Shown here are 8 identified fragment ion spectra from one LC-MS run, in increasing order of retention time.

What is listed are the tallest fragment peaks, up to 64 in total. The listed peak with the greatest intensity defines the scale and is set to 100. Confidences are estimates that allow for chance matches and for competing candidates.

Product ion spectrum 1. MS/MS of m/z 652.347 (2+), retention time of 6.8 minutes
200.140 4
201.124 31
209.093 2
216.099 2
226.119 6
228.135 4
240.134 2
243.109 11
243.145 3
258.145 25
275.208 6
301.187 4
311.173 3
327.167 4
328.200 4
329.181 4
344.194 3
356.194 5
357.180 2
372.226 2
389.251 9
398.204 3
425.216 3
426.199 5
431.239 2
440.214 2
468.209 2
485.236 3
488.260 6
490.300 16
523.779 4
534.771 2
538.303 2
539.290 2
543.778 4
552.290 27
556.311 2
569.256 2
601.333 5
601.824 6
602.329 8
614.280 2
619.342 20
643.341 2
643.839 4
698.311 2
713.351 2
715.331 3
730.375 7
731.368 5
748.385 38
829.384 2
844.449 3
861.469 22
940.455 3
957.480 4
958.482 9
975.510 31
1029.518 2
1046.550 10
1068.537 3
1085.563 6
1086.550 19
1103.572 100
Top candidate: TVGANLEETNKK
Conf.: 99%
Also possible: none found
Calculated monoisotopic mass: 1302.6779 Da
Matched peaks:
200.140 4 internal-NL-CO
201.124 31 b2
209.093 2 ?
216.099 2 internal-TN
226.119 6 ?
228.135 4 internal-NL
240.134 2 b3-H2O
243.109 11 internal-GAN
243.145 3 internal-NK
258.145 25 b3
275.208 6 y2
301.187 4 a4
311.173 3 b4-H2O
327.167 4 ?
328.200 4 ?
329.181 4 b4
344.194 3 internal-TNK
356.194 5 internal-GANL
357.180 2 internal-NLE
372.226 2 y3-NH3
389.251 9 y3
398.204 3 ?
425.216 3 b5-H2O
426.199 5 b5-NH3
431.239 2 y7^2
440.214 2 ?
468.209 2 ?
485.236 3 ?
488.260 6 y8^2
490.300 16 y4
523.779 4 y9^2
534.771 2 ?
538.303 2 b6-H2O
539.290 2 ?
543.778 4 y10-NH3^2
552.290 27 y10^2
556.311 2 b6
569.256 2 ?
601.333 5 y5-H2O
601.824 6 y11^2
602.329 8 y11^2 13C
614.280 2 ?
619.342 20 y5
643.341 2 prec-H2O^2
643.839 4 prec-NH3^2
698.311 2 ?
713.351 2 ?
715.331 3 ?
730.375 7 y6-H2O
731.368 5 ?
748.385 38 y6
829.384 2 ?
844.449 3 y7-NH3
861.469 22 y7
940.455 3 ?
957.480 4 ?
958.482 9 y8-NH3
975.510 31 y8
1029.518 2 y9-NH3
1046.550 10 y9
1068.537 3 ?
1085.563 6 y10-H2O
1086.550 19 y10-NH3
1103.572 100 y10

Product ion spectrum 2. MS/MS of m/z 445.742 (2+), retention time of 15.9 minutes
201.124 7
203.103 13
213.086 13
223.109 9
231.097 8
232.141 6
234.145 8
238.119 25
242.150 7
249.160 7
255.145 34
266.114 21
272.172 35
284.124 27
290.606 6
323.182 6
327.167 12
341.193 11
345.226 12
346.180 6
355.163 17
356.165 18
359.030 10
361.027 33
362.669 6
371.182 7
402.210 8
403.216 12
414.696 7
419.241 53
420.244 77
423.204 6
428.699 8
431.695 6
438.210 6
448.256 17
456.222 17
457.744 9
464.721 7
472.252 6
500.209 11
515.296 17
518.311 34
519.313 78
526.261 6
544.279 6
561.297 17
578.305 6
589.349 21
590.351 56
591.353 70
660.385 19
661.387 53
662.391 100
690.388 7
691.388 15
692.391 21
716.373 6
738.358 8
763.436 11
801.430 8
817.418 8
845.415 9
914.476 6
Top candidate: ETAAVFPR
Conf.: 99%
Also possible: none found
Calculated monoisotopic mass: 889.4658 Da
Matched peaks:
201.124 7 ?
203.103 13 a2
213.086 13 b2-H2O
223.109 9 ?
231.097 8 b2
232.141 6 ?
234.145 8 ?
238.119 25 ?
242.150 7 internal-AAV
249.160 7 ?
255.145 34 y2-NH3
266.114 21 ?
272.172 35 y2
284.124 27 b3-H2O
290.606 6 ?
323.182 6 ?
327.167 12 ?
341.193 11 ?
345.226 12 ?
346.180 6 ?
355.163 17 b4-H2O
356.165 18 ?
359.030 10 ?
361.027 33 ?
362.669 6 ?
371.182 7 ?
402.210 8 y3-NH3
403.216 12 ?
414.696 7 ?
419.241 53 y3
420.244 77 ?
423.204 6 ?
428.699 8 ?
431.695 6 ?
438.210 6 ?
448.256 17 ?
456.222 17 ?
457.744 9 ?
464.721 7 ?
472.252 6 ?
500.209 11 ?
515.296 17 ?
518.311 34 y4
519.313 78 ?
526.261 6 ?
544.279 6 ?
561.297 17 ?
578.305 6 ?
589.349 21 y5
590.351 56 ?
591.353 70 ?
660.385 19 y6
661.387 53 ?
662.391 100 ?
690.388 7 ?
691.388 15 ?
692.391 21 ?
716.373 6 ?
738.358 8 ?
763.436 11 ?
801.430 8 ?
817.418 8 ?
845.415 9 ?
914.476 6 ?

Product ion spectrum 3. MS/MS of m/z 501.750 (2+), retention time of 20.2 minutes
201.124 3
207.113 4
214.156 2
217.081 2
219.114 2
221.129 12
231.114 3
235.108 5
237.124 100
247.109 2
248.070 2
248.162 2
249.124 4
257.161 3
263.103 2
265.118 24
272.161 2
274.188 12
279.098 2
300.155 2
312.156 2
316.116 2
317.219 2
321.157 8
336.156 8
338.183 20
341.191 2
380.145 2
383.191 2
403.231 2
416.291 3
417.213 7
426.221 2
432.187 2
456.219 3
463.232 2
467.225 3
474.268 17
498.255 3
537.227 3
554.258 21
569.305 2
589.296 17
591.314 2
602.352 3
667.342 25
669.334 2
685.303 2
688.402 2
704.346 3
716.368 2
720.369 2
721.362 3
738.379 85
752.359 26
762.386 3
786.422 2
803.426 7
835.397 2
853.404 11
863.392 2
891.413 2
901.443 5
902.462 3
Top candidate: TYALSEYR
Conf.: 99%
Also possible: none found
Calculated monoisotopic mass: 1001.4818 Da; Protein: D-altritol 5-dehydrogenase-like (LOC113512243, A0ABM3MBY8)
Matched peaks:
201.124 3 internal-LS
207.113 4 internal-YA-CO
214.156 2 ?
217.081 2 internal-SE
219.114 2 ?
221.129 12 ?
231.114 3 ?
235.108 5 internal-YA
237.124 100 a2
247.109 2 b2-H2O
248.070 2 ?
248.162 2 ?
249.124 4 ?
257.161 3 ?
263.103 2 ?
265.118 24 b2
272.161 2 internal-ALS
274.188 12 ?
279.098 2 ?
300.155 2 ?
312.156 2 ?
316.116 2 ?
317.219 2 ?
321.157 8 y2-NH3
336.156 8 b3
338.183 20 y2
341.191 2 ?
380.145 2 internal-SEY
383.191 2 ?
403.231 2 ?
416.291 3 ?
417.213 7 ?
426.221 2 ?
432.187 2 ?
456.219 3 ?
463.232 2 ?
467.225 3 y3
474.268 17 ?
498.255 3 ?
537.227 3 y4-NH3
554.258 21 y4
569.305 2 ?
589.296 17 ?
591.314 2 ?
602.352 3 ?
667.342 25 y5
669.334 2 ?
685.303 2 ?
688.402 2 ?
704.346 3 ?
716.368 2 ?
720.369 2 y6-H2O
721.362 3 ?
738.379 85 y6
752.359 26 ?
762.386 3 ?
786.422 2 ?
803.426 7 ?
835.397 2 ?
853.404 11 ?
863.392 2 ?
891.413 2 ?
901.443 5 y7
902.462 3 ?

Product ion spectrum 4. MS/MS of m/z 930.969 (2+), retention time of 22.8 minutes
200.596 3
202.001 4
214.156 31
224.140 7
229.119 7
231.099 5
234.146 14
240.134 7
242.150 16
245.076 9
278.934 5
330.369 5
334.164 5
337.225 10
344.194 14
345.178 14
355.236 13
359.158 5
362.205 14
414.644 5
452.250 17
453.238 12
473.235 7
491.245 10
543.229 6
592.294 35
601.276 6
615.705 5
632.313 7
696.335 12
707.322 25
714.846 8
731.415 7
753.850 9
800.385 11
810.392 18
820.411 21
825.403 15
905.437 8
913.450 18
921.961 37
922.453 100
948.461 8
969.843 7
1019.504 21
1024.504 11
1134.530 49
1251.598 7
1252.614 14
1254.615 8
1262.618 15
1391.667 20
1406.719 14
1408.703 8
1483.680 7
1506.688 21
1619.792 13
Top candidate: QLLDEKDAQLDTEQSK
Conf.: 99%
Also possible: none found
Calculated monoisotopic mass: 1859.9113 Da; Protein: Inter-alpha-trypsin inhibitor heavy chain H4-like isoform X1 (LOC113522488, A0A6J3CFW0)
Matched peaks:
200.596 3 ?
202.001 4 ?
214.156 31 a2
224.140 7 b2-H2O
229.119 7 internal-LD
231.099 5 internal-TE
234.146 14 y2
240.134 7 ?
242.150 16 b2
245.076 9 internal-DE
278.934 5 ?
330.369 5 ?
334.164 5 ?
337.225 10 b3-H2O
344.194 14 y3-H2O
345.178 14 y3-NH3
355.236 13 b3
359.158 5 internal-TEQ
362.205 14 y3
414.644 5 ?
452.250 17 b4-H2O
453.238 12 b4-NH3
473.235 7 y4-H2O
491.245 10 y4
543.229 6 ?
592.294 35 y5
601.276 6 ?
615.705 5 ?
632.313 7 ?
696.335 12 y12^2
707.322 25 y6
714.846 8 ?
731.415 7 ?
753.850 9 y13^2
800.385 11 ?
810.392 18 y14^2
820.411 21 y7
825.403 15 b7-NH3
905.437 8 ?
913.450 18 b8
921.961 37 prec-H2O^2
922.453 100 prec-NH3^2
948.461 8 y8
969.843 7 ?
1019.504 21 y9
1024.504 11 b9-NH3
1134.530 49 y10
1251.598 7 ?
1252.614 14 b11-NH3
1254.615 8 ?
1262.618 15 y11
1391.667 20 y12
1406.719 14 ?
1408.703 8 ?
1483.680 7 ?
1506.688 21 y13
1619.792 13 y14

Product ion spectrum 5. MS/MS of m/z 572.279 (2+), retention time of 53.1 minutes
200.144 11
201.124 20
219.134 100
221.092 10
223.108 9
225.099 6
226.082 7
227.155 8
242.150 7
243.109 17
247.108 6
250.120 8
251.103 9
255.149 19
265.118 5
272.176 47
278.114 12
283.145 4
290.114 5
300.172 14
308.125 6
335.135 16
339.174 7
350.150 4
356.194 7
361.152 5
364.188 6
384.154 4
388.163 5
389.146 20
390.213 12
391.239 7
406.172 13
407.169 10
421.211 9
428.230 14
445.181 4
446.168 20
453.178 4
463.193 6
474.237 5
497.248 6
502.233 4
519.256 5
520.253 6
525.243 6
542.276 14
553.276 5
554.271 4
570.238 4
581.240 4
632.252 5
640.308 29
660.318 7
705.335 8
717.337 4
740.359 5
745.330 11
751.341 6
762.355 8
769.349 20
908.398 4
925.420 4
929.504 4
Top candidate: WIQNYGYSL
Conf.: 99%
Also possible: none found
Calculated monoisotopic mass: 1142.5397 Da; Protein: Putative hydroxypyruvate isomerase (LOC113520364, A0A6J1WYK7)
Matched peaks:
200.144 11 ?
201.124 20 y2-H2O
219.134 100 y2
221.092 10 ?
223.108 9 ?
225.099 6 ?
226.082 7 ?
227.155 8 ?
242.150 7 ?
243.109 17 ?
247.108 6 ?
250.120 8 ?
251.103 9 ?
255.149 19 ?
265.118 5 ?
272.176 47 a2
278.114 12 ?
283.145 4 ?
290.114 5 internal-GYS-H2O
300.172 14 b2
308.125 6 internal-GYS
335.135 16 internal-NYG
339.174 7 ?
350.150 4 ?
356.194 7 internal-IQN
361.152 5 ?
364.188 6 y3-H2O
384.154 4 internal-YGY
388.163 5 ?
389.146 20 ?
390.213 12 ?
391.239 7 ?
406.172 13 internal-QNY
407.169 10 ?
421.211 9 y4-H2O
428.230 14 b3
445.181 4 ?
446.168 20 ?
453.178 4 ?
463.193 6 internal-QNYG
474.237 5 ?
497.248 6 ?
502.233 4 ?
519.256 5 internal-IQNY
520.253 6 ?
525.243 6 b4-NH3
542.276 14 b4
553.276 5 ?
554.271 4 ?
570.238 4 ?
581.240 4 ?
632.252 5 ?
640.308 29 ?
660.318 7 ?
705.335 8 b5
717.337 4 ?
740.359 5 ?
745.330 11 b6-NH3
751.341 6 ?
762.355 8 b6
769.349 20 ?
908.398 4 b7-NH3
925.420 4 b7
929.504 4 ?
Probably co-isolated: EYNIEANIESYTNR/3 at m/z 572.60, with 390.213: y3, 553.276: y4, 640.308: y5, 769.349: y6

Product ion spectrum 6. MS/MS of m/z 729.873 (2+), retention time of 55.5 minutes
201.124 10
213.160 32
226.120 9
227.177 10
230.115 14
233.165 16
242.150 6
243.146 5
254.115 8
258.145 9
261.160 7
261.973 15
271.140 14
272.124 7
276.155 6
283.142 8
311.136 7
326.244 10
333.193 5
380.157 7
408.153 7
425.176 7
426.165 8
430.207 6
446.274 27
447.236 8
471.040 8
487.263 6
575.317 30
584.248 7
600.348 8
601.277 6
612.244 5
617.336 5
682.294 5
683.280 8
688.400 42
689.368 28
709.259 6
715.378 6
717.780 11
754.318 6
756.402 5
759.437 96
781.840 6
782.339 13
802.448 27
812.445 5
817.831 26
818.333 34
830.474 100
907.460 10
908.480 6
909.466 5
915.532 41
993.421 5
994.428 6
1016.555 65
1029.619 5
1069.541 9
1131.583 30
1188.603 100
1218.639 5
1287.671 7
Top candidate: GNVGDWAALESALR
Conf.: 99%
Also possible: none found
Calculated monoisotopic mass: 1457.7263 Da; Protein: Uncharacterized protein LOC113513356 isoform X1 (LOC113513356, A0ABM3MTU2)
Matched peaks:
201.124 10 ?
213.160 32 ?
226.120 9 ?
227.177 10 ?
230.115 14 ?
233.165 16 ?
242.150 6 ?
243.146 5 a3
254.115 8 b3-NH3
258.145 9 ?
261.160 7 ?
261.973 15 ?
271.140 14 b3
272.124 7 internal-VGD
276.155 6 ?
283.142 8 ?
311.136 7 b4-NH3
326.244 10 ?
333.193 5 ?
380.157 7 ?
408.153 7 ?
425.176 7 b5-H2O
426.165 8 b5-NH3
430.207 6 ?
446.274 27 y4
447.236 8 ?
471.040 8 ?
487.263 6 ?
575.317 30 y5
584.248 7 ?
600.348 8 ?
601.277 6 ?
612.244 5 b6-NH3
617.336 5 ?
682.294 5 b7-H2O
683.280 8 b7-NH3
688.400 42 y6
689.368 28 ?
709.259 6 ?
715.378 6 ?
717.780 11 ?
754.318 6 b8-NH3
756.402 5 ?
759.437 96 y7
781.840 6 ?
782.339 13 ?
802.448 27 ?
812.445 5 ?
817.831 26 ?
818.333 34 ?
830.474 100 y8
907.460 10 ?
908.480 6 ?
909.466 5 ?
915.532 41 ?
993.421 5 ?
994.428 6 ?
1016.555 65 y9
1029.619 5 ?
1069.541 9 ?
1131.583 30 y10
1188.603 100 y11
1218.639 5 ?
1287.671 7 y12

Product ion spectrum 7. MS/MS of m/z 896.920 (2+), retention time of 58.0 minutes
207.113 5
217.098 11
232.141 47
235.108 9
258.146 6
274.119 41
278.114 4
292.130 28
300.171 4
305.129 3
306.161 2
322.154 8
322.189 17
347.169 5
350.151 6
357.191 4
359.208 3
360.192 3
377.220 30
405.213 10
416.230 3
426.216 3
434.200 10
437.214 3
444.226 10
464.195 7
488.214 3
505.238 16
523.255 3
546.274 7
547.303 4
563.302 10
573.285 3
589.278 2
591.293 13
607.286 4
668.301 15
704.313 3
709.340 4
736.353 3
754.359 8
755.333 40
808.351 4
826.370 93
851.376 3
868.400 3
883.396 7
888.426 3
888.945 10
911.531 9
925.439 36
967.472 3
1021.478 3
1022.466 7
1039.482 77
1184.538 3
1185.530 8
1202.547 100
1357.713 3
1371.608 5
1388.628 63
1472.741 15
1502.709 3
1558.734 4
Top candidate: FSGLWYNVASYASDGR
Conf.: 99%
Also possible: none found
Calculated monoisotopic mass: 1791.8216 Da; Protein: Insecticyanin-A-like (LOC113522219, A0ABM3MZ02)
Matched peaks:
207.113 5 a2
217.098 11 b2-H2O
232.141 47 y2
235.108 9 b2
258.146 6 internal-SGL
274.119 41 b3-H2O
278.114 4 internal-YN
292.130 28 b3
300.171 4 internal-LW
305.129 3 ?
306.161 2 ?
322.154 8 internal-WY-CO
322.189 17 ?
347.169 5 y3
350.151 6 internal-WY
357.191 4 internal-GLW
359.208 3 ?
360.192 3 ?
377.220 30 a4
405.213 10 b4
416.230 3 ?
426.216 3 ?
434.200 10 y4
437.214 3 ?
444.226 10 internal-SGLW
464.195 7 internal-WYN
488.214 3 y5-NH3
505.238 16 y5
523.255 3 ?
546.274 7 ?
547.303 4 ?
563.302 10 a5
573.285 3 b5-H2O
589.278 2 ?
591.293 13 b5
607.286 4 ?
668.301 15 y6
704.313 3 ?
709.340 4 ?
736.353 3 b6-H2O
754.359 8 b6
755.333 40 y7
808.351 4 ?
826.370 93 y8
851.376 3 b7-NH3
868.400 3 b7
883.396 7 ?
888.426 3 ?
888.945 10 ?
911.531 9 ?
925.439 36 y9
967.472 3 b8
1021.478 3 b9-NH3
1022.466 7 ?
1039.482 77 y10
1184.538 3 y11-H2O
1185.530 8 y11-NH3
1202.547 100 y11
1357.713 3 ?
1371.608 5 y12-NH3
1388.628 63 y12
1472.741 15 ?
1502.709 3 ?
1558.734 4 y14
Probably co-isolated: RLGGISIVDLSMDDFR/2 at m/z 897.47, with 322.189: y2, 437.214: y3, 883.396: y7, 911.531: b9, 1357.713: b13, 1472.741: b14

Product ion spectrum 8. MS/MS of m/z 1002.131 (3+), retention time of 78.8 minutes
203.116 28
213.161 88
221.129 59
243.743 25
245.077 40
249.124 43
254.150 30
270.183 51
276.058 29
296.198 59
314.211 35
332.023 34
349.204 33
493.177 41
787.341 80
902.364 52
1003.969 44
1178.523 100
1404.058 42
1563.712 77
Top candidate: LVTFMDEYDVDITNAVYLDHDEMQK
Conf.: 90%
Also possible: none found
Calculated monoisotopic mass: 3003.3518 Da; Protein: Basic juvenile hormone-suppressible protein 1 (LOC113509921, A0A6J1WF64)
Matched peaks:
203.116 28 ?
213.161 88 b2
221.129 59 internal-TF-CO
243.743 25 ?
245.077 40 internal-DE
249.124 43 internal-TF
254.150 30 ?
270.183 51 ?
276.058 29 ?
296.198 59 b3-H2O
314.211 35 b3
332.023 34 ?
349.204 33 ?
493.177 41 ?
787.341 80 y6
902.364 52 y7
1003.969 44 ?
1178.523 100 y9
1404.058 42 ?
1563.712 77 y13

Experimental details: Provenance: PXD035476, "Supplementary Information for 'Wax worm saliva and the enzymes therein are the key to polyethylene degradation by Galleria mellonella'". The analysed material came from Galleria mellonella. Sample details: material: saliva; time: larva; medium: beeswax. Proteins were proteolysed with trypsin. Run on Q Exactive HF.